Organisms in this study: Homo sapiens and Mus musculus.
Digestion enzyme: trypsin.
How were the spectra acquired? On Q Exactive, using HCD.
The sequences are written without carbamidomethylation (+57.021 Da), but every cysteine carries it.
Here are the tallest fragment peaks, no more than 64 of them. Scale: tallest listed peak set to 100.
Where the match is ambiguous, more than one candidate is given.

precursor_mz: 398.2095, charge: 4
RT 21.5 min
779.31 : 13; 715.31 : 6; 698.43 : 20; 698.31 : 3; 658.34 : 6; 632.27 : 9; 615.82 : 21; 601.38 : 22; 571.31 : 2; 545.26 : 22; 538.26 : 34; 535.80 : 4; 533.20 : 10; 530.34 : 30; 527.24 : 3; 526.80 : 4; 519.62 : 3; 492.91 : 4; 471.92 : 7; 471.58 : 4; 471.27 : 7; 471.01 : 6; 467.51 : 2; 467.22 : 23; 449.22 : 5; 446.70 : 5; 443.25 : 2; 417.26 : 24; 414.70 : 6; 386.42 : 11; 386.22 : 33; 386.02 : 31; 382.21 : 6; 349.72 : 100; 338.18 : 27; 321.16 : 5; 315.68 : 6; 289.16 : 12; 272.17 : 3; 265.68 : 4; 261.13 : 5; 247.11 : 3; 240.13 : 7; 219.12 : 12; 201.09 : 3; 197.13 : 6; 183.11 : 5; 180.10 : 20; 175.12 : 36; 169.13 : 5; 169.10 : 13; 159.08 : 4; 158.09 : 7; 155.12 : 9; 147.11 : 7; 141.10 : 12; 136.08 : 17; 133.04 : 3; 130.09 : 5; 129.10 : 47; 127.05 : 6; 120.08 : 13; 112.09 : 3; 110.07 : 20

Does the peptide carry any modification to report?
Yes, it has oxidation on M2.

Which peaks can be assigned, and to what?
175.12 is y1 | 289.16 is y2 | 417.26 is y3 | 530.34 is y4 | 265.68 is y4^2+ | 601.38 is y5 | 698.43 is y6 | 349.72 is y6^2+ | 535.80 is y9^2+ | 615.82 is y10^2+ | 492.91 is y12^3+ | 261.13 is b2 | 446.70 is b7^2+ | 158.09 is y1-NH3 | 526.80 is y9-H2O^2+ | 197.13 is b2-CH4SO | 382.21 is parent-CH4SO^4+ | 112.09 is imm(R-NH3) | 133.04 is imm(C(cam))

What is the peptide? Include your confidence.
IM(+15.99)VCEKDPALKNR (0.99)
Probable second peptide in the scan: SAKEEIAEYR (3+, m/z 399.20): 159.08 is b2 | 338.18 is y2 | 467.22 is y3 | 538.26 is y4 | 545.26 is b5 | 658.34 is b6